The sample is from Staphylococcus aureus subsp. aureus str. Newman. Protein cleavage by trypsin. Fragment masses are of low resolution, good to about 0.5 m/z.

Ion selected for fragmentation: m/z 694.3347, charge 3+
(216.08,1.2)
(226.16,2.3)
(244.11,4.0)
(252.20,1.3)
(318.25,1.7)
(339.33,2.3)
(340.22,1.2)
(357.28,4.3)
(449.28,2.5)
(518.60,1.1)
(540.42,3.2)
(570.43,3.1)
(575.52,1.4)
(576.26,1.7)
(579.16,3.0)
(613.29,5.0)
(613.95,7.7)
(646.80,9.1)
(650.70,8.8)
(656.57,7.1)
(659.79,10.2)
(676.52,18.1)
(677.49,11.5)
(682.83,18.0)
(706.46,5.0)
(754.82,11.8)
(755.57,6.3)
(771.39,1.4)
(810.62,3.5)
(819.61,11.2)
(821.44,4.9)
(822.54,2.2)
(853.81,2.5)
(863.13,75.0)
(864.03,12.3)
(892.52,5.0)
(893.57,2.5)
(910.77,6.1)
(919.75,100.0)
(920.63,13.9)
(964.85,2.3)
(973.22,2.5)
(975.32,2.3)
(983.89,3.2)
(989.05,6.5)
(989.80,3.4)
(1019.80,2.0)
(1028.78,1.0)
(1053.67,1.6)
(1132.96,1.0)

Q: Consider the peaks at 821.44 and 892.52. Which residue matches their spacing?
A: The observed gap, 71.08, agrees with the residue mass of alanine (A), 71.04.

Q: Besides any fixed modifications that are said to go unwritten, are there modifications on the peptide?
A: Yes, the peptide is modified: a heavy SILAC label on K8, a heavy SILAC label on K10 and a heavy SILAC label on K17.

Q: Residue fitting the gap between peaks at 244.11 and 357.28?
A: Delta = 113.17; match: leucine or isoleucine (L/I) (residue mass 113.08).

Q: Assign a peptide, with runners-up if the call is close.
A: NELSESEK(+8)QK(+8)ADQEMYK(+8) (firm)

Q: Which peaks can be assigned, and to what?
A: 919.75 [y15^2] | 863.13 [y14^2] | 754.82 [y12^2] | 819.61 [y13^2] | 646.80 [y10^2] | 656.57 [y16^3] | 706.46 [y5] | 892.52 [y7] | 821.44 [y6] | 357.28 [b3] | 244.11 [b2] | 810.62 [y13-18^2] | 579.16 [y9^2] | 449.28 [y3] | 893.57 [y7 M+1] | 226.16 [b2-18] | 339.33 [b3-18] | 822.54 [y6 M+1]

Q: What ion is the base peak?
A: That peak, m/z 919.75, is y15^2: the last 15 residues (LSESEKQKADQEMYK), charge 2+.